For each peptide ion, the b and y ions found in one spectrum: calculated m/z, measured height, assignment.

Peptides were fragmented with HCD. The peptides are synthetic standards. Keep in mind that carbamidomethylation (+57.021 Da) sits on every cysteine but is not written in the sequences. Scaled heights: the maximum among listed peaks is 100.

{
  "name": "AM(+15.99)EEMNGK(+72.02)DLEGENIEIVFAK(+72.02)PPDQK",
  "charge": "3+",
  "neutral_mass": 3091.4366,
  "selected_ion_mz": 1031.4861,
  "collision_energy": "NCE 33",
  "mass": [147.113, 219.080, 275.171, 348.122, 477.165, 487.251, 584.304, 608.205, 784.420, 855.457, 875.369, 979.386, 1002.525, 1094.413, 1101.594, 1207.497, 1214.678, 1336.540],
  "intensity": [5, 2, 8, 6, 2, 13, 100, 2, 13, 7, 3, 3, 11, 4, 7, 3, 3, 5],
  "annotation": ["y1", "b2", "y2", "b3", "b4", "y4", "y5", "b5", "y6", "y7", "b15²⁺", "b8", "y8", "b9", "y9", "b10", "y10", "b11"]
}

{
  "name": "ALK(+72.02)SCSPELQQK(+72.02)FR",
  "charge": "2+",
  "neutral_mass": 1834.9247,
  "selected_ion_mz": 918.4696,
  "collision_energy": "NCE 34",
  "mass": [175.119, 185.128, 322.187, 385.245, 472.277, 522.303, 559.304, 632.307, 650.362, 778.421, 816.392, 891.505, 1020.547, 1117.600, 1204.632],
  "intensity": [17, 9, 13, 38, 8, 10, 5, 2, 17, 18, 3, 17, 5, 100, 46],
  "annotation": ["y1", "b2", "y2", "b3", "b4", "y3", "y8²⁺", "b5", "y4", "y5", "b7", "y6", "y7", "y8", "y9"]
}

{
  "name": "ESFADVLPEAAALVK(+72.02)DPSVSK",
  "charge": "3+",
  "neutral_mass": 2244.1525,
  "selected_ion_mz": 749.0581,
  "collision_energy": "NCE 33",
  "mass": [147.113, 217.082, 234.145, 333.213, 364.150, 466.258, 517.298, 550.214, 632.325, 649.283, 762.367, 832.441, 931.509, 988.462, 1044.594, 1059.499, 1115.631, 1186.668, 1201.573, 1257.705, 1483.800],
  "intensity": [17, 8, 23, 5, 5, 6, 100, 8, 34, 13, 24, 57, 53, 7, 32, 9, 20, 8, 8, 7, 8],
  "annotation": ["y1", "b2", "y2", "y3", "b3", "y8²⁺", "y5", "b5", "y6", "b6", "b7", "y7", "y8", "b9", "y9", "b10", "y10", "y11", "b12", "y12", "y14"]
}

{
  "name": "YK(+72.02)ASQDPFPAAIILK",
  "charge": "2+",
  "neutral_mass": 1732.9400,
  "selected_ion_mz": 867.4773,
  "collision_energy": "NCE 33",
  "mass": [147.113, 260.197, 364.187, 373.281, 431.701, 435.224, 486.365, 505.235, 522.256, 553.761, 557.402, 589.280, 624.798, 628.439, 650.314, 725.492, 765.341, 872.560, 969.613, 1009.463, 1084.640, 1212.699, 1248.589, 1299.731, 1361.674, 1370.768],
  "intensity": [13, 14, 100, 15, 1, 55, 14, 16, 7, 3, 12, 2, 2, 1, 5, 47, 8, 6, 98, 8, 25, 7, 4, 31, 2, 58],
  "annotation": ["y1", "y2", "b2", "y3", "b7²⁺", "b3", "y4", "b8²⁺", "b4", "b9²⁺", "y5", "b10²⁺", "b11²⁺", "y6", "b5", "y7", "b6", "y8", "y9", "b8", "y10", "y11", "b11", "y12", "b12", "y13"]
}

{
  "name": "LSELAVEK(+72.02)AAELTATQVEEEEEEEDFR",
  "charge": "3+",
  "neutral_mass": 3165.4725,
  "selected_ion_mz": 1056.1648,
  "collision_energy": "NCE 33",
  "mass": [175.119, 201.123, 322.187, 330.166, 437.214, 443.250, 514.287, 566.257, 613.356, 695.299, 714.385, 742.398, 824.342, 953.385, 1013.551, 1082.427, 1084.589, 1211.470, 1213.631, 1236.597, 1340.512, 1439.581, 1567.639, 1668.687],
  "intensity": [40, 16, 100, 32, 18, 10, 12, 16, 9, 21, 5, 7, 22, 23, 11, 30, 8, 34, 15, 7, 75, 40, 8, 16],
  "annotation": ["y1", "b2", "y2", "b3", "y3", "b4", "b5", "y4", "b6", "y5", "b13²⁺", "b7", "y6", "y7", "b9", "y8", "b10", "y9", "b11", "b22²⁺", "y10", "y11", "y12", "y13"]
}

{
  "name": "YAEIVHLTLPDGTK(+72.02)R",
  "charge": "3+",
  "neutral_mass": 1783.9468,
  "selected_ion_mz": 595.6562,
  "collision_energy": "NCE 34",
  "mass": [175.119, 235.108, 357.184, 364.150, 373.196, 375.235, 477.234, 480.261, 533.304, 576.303, 605.333, 648.331, 713.362, 745.384, 775.930, 826.446, 858.468, 927.493, 959.516, 1072.600, 1209.659],
  "intensity": [67, 29, 6, 10, 36, 3, 4, 3, 73, 4, 15, 43, 16, 100, 5, 9, 17, 9, 44, 30, 12],
  "annotation": ["y1", "b2", "b6²⁺", "b3", "y6²⁺", "y2", "b4", "y8²⁺", "y4", "b5", "y10²⁺", "y5", "b6", "y6", "y13²⁺", "b7", "y7", "b8", "y8", "y9", "y10"]
}

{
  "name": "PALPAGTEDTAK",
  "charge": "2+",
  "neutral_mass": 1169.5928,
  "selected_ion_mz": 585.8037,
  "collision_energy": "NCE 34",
  "mass": [147.113, 169.097, 218.150, 282.181, 319.198, 379.234, 434.225, 445.217, 501.759, 563.267, 664.315, 721.336, 792.373, 889.426, 1002.510, 1073.547],
  "intensity": [10, 97, 3, 22, 5, 1, 6, 18, 4, 3, 2, 17, 16, 100, 11, 6],
  "annotation": ["y1", "b2", "y2", "b3", "y3", "b4", "y4", "y9²⁺", "y10²⁺", "y5", "y6", "y7", "y8", "y9", "y10", "y11"]
}

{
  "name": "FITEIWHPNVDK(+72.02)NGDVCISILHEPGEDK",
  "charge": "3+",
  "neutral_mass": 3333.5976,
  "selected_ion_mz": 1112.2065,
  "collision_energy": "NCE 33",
  "mass": [147.113, 261.160, 262.140, 545.257, 674.299, 790.413, 811.358, 1124.558, 1237.636, 1237.642],
  "intensity": [26, 27, 23, 100, 23, 33, 31, 40, 27, 27],
  "annotation": ["y1", "b2", "y2", "y5", "y6", "b6", "y7", "y10", "b10", "y11"]
}

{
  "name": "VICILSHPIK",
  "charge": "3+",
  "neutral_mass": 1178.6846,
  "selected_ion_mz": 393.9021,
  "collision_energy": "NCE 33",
  "mass": [147.113, 213.160, 260.197, 347.716, 357.250, 373.190, 484.273, 494.309, 581.341, 694.425, 807.509, 967.539],
  "intensity": [42, 8, 12, 2, 100, 3, 2, 12, 24, 56, 20, 7],
  "annotation": ["y1", "b2", "y2", "y6²⁺", "y3", "b3", "y8²⁺", "y4", "y5", "y6", "y7", "y8"]
}

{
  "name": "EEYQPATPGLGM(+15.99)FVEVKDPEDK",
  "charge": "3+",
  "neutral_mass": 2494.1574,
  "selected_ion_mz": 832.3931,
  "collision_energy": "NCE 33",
  "mass": [147.113, 259.092, 262.140, 391.182, 422.156, 488.235, 550.214, 603.262, 603.306, 705.334, 731.357, 790.387, 830.425, 838.914, 889.438, 959.468, 973.482, 1058.536, 1205.605, 1352.640, 1409.662, 1579.767, 1676.820],
  "intensity": [11, 47, 24, 3, 9, 100, 4, 13, 1, 4, 12, 2, 14, 61, 17, 13, 19, 11, 10, 2, 9, 3, 6],
  "annotation": ["y1", "b2", "y2", "y3", "b3", "y4", "b4", "y5", "y10²⁺", "y12²⁺", "y6", "y14²⁺", "y7", "y15²⁺", "y16²⁺", "y8", "y18²⁺", "y9", "y10", "y11", "y12", "y14", "y15"]
}

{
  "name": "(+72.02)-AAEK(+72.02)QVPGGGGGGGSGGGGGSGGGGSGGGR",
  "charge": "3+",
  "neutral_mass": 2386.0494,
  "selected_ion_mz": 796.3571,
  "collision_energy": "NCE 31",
  "mass": [144.066, 175.119, 215.103, 232.140, 289.162, 344.145, 346.183, 403.181, 431.692, 433.215, 460.202, 490.237, 517.224, 520.256, 544.261, 547.258, 577.278, 589.251, 604.280, 634.299, 646.272, 661.301, 672.320, 731.804, 748.333, 760.315, 771.388, 805.355, 808.841, 820.369, 858.376, 862.376, 919.398, 976.419, 1021.444, 1033.441, 1120.473, 1177.494, 1234.516, 1348.558, 1519.623, 1616.676],
  "intensity": [2, 21, 14, 4, 1, 26, 10, 3, 4, 4, 3, 8, 13, 1, 21, 8, 1, 2, 15, 1, 2, 19, 6, 2, 7, 12, 12, 10, 100, 3, 25, 13, 5, 6, 1, 7, 2, 4, 1, 2, 1, 1],
  "annotation": ["b1", "y1", "b2", "y2", "y3", "b3", "y4", "y11²⁺", "y12²⁺", "y5", "y13²⁺", "y6", "y15²⁺", "b10²⁺", "b4", "y7", "b12²⁺", "y17²⁺", "y8", "b14²⁺", "y19²⁺", "y9", "b5", "y22²⁺", "y10", "y23²⁺", "b6", "y11", "y24²⁺", "b20²⁺", "y25²⁺", "y12", "y13", "y14", "b26²⁺", "y15", "y16", "y17", "y18", "y20", "y23", "y24"]
}

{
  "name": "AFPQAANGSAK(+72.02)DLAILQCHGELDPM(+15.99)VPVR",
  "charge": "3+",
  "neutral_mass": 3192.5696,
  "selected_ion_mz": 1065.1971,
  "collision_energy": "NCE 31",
  "mass": [175.119, 219.113, 316.166, 371.240, 444.224, 470.309, 515.261, 536.279, 586.298, 633.319, 672.333, 700.341, 714.397, 757.363, 829.424, 844.395, 915.432, 925.966, 942.508, 964.980, 1040.022, 1128.572, 1140.080, 1230.575, 1247.625, 1265.631, 1340.165, 1768.923],
  "intensity": [12, 8, 8, 17, 4, 3, 16, 1, 6, 14, 6, 3, 100, 3, 9, 18, 1, 4, 6, 1, 2, 13, 1, 1, 4, 3, 1, 1],
  "annotation": ["y1", "b2", "b3", "y3", "b4", "y4", "b5", "y9²⁺", "b6", "y11²⁺", "b13²⁺", "b7", "y6", "b8", "y7", "b9", "b10", "y16²⁺", "y8", "b18²⁺", "y18²⁺", "y10", "y19²⁺", "b12", "y22²⁺", "y11", "y24²⁺", "b17"]
}